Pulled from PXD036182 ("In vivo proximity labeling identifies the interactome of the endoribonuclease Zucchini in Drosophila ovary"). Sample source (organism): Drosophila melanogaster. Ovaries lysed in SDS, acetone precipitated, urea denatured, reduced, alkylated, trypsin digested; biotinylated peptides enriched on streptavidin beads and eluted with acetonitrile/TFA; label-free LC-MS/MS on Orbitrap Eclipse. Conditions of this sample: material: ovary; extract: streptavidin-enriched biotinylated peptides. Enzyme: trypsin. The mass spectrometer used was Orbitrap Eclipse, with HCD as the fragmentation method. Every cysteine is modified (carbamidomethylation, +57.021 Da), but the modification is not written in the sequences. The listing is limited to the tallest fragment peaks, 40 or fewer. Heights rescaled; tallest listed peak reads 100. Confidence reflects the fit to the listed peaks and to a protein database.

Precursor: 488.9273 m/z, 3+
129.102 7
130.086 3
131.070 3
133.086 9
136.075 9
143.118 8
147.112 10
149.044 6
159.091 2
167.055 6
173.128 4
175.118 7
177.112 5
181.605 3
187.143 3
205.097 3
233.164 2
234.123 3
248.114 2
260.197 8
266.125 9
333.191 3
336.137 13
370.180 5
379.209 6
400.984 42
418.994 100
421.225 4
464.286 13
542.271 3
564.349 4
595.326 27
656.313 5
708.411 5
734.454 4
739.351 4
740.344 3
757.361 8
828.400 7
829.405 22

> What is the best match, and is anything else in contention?
  GAHIYNTLMGFIK (prob. 99%)

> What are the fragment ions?
y1 (147.112); y2 (260.197); y4 (464.286); y5 (595.326); y6 (708.411); b3 (266.125); b4 (379.209); b5 (542.271); b6 (656.313); b7 (757.361); y1-H2O (129.102); y1-NH3 (130.086); b3-H2O (248.114); b7-H2O (739.351); b7-H2O++ (370.180); internal MGF (336.137); imm(Y) (136.075)

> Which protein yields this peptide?
threonine--tRNA ligase (ThrRS, Q8MRL7), residues 375 to 387.